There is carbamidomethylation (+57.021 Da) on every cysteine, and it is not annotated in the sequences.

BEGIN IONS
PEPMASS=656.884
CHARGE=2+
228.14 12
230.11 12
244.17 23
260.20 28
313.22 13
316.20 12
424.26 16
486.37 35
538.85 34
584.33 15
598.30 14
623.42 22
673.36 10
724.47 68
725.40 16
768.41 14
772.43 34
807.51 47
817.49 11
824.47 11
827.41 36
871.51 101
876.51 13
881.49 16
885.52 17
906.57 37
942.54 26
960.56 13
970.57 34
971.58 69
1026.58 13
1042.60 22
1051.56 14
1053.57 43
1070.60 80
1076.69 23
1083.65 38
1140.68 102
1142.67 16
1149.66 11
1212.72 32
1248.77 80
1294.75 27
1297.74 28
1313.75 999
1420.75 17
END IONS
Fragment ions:
m/z 260.20: y2 +LK
m/z 486.37: y4 +LI
m/z 623.42: y5 +H
m/z 724.47: y6 +T
m/z 871.51: y7 +M(ox)
m/z 970.57: y8 +V
m/z 1083.65: y9 +L
m/z 1140.68: y10 +G
m/z 230.11: b3 +TAG
m/z 827.41: b8
m/z 1053.57: b10 +LI
m/z 807.51: y7-CH4SO
m/z 906.57: y8-CH4SO
m/z 424.26: b5-H2O
Assignment: TAGLVM(ox)THLILK (confidence 99%)
Theoretical neutral mass: 1311.7584 Da
Share of listed intensity explained: 26%
Bonds covered: 8 of 11
Protein match: Condensin complex subunit 1 (Ncapd2, Q8K2Z4)
Taxon: Mus musculus
Precursor neutral mass: 1311.753 Da
Stretches of unproven order: T1-A2, L11-K12

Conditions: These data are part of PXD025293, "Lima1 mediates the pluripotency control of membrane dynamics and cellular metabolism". Origin (species): Mus musculus. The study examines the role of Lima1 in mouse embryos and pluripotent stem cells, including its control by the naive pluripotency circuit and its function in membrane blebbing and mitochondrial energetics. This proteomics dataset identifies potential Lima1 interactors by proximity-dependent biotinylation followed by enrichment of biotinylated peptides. Sample details: treatment: proximity-dependent biotinylation of Lima1 interactors; extract: anti-biotin antibody enrichment of biotinylated peptides. Protease used: trypsin. The peptides were measured on timsTOF Pro. The peak lists were processed by MaxQuant, which moves fragments of known charge to their 1+ m/z.